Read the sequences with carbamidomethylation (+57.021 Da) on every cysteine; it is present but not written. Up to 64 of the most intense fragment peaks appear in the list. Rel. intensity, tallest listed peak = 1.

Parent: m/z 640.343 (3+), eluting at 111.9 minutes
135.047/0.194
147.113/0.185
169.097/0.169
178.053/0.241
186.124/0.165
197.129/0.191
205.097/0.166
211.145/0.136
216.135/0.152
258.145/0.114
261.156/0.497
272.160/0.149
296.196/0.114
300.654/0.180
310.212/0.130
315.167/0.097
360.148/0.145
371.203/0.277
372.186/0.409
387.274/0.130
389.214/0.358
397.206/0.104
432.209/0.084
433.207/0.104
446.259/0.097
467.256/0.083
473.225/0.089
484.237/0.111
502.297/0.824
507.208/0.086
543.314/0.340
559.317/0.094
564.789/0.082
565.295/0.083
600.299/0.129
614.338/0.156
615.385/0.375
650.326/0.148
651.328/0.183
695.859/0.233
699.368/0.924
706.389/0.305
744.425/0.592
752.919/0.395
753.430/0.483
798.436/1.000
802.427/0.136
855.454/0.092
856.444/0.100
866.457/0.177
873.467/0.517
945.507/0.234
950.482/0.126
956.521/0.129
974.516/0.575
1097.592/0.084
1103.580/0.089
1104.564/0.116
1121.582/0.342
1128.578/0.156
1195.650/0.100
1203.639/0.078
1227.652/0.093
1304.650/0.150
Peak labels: y(1) (147.11) | y(2) (261.16) | y(3) (389.21) | y(4) (502.30) | y(5) (615.39) | y(6) (744.43) | y(7) (873.47) | y(8) (974.52) | y(9) (1121.58) | b(2) (216.14) | b(4) (432.21) | b(6) (600.30) | b(6)^2 (300.65) | b(7) (699.37) | b(8) (798.44) | b(9) (945.51) | y(3)-18 (371.20) | y(3)-17 (372.19) | y(7)-18 (855.45) | y(7)-17 (856.44) | y(9)-18 (1103.58) | y(9)-17 (1104.56) | int. AP (169.10) | int. PV (197.13) | int. PVV (296.20) | int. TEEI (473.23) | int. FTEE (507.21)
Assignment: SKTDAPVVFTEEILQNK
Certainty: very strong
Calculated monoisotopic mass: 1918.0048 Da
Intensity explained: 60%
Cleavages seen: 13 of 16
Protein match: Heat shock protein 110 (hsp-110, Q05036)
Location: 715-731
Precursor neutral mass: 1918.007 Da
Order taken from the database: S1-K2, T3-D4, A5-P6

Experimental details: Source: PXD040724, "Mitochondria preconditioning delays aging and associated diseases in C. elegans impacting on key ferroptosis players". Organism of origin: Caenorhabditis elegans. Sample conditions: material: whole worms; extract: tryptic digest of worm lysate. Proteins were digested with trypsin. What were the spectra measured on? Q Exactive.